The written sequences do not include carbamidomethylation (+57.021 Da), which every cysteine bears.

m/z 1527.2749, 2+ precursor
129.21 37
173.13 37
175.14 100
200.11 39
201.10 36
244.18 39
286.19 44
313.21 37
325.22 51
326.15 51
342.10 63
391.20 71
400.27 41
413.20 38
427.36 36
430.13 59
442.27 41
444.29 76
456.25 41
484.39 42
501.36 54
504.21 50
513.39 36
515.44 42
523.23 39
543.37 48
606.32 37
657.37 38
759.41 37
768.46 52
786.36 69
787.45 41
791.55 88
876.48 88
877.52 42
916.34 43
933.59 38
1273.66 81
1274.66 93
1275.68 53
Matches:
* TAITGVNEFPNLSEPPLPQGDSALTSIER, probable
Theoretical neutral mass: 3052.5353 Da
Share of listed intensity explained: 39%
Backbone bonds with an ion: 11 of 28
Measured neutral mass: 3052.535 Da
Residues the ladder does not order: T1-A2, T4-G5, P10-L17, P18-D21, S22-T25, S26-E28
Fragment ions:
129.21 37 ?
173.13 37 b2
175.14 100 y1
200.11 39 ?
201.10 36 ?
244.18 39 ?
286.19 44 b3
313.21 37 ?
325.22 51 ?
326.15 51 ?
342.10 63 ?
391.20 71 ?
400.27 41 ?
413.20 38 ?
427.36 36 ?
430.13 59 ?
442.27 41 ?
444.29 76 b5
456.25 41 ?
484.39 42 ?
501.36 54 ?
504.21 50 y4
513.39 36 ?
515.44 42 ?
523.23 39 ?
543.37 48 b6
606.32 37 ?
657.37 38 b7
759.41 37 ?
768.46 52 b8-H2O
786.36 69 b8
787.45 41 b8 isotope
791.55 88 ?
876.48 88 y8
877.52 42 y8 isotope
916.34 43 ?
933.59 38 b9
1273.66 81 y12
1274.66 93 ?
1275.68 53 ?

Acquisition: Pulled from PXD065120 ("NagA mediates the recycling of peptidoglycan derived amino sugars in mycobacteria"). This sample is of Mycolicibacterium smegmatis origin. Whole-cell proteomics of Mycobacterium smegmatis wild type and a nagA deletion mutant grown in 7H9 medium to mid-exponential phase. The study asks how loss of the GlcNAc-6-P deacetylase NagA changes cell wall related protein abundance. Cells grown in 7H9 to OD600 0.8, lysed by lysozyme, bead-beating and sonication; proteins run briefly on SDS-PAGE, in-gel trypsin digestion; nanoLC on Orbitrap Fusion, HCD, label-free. Recorded for this sample: material: whole cells; medium: Middlebrook 7H9; time: mid-exponential phase (OD600 0.8); genotype: nagA deletion mutant. The peptides result from digestion with trypsin. Acquisition instrument: Orbitrap Fusion. The fragment scans are low resolution (about ±0.5 m/z).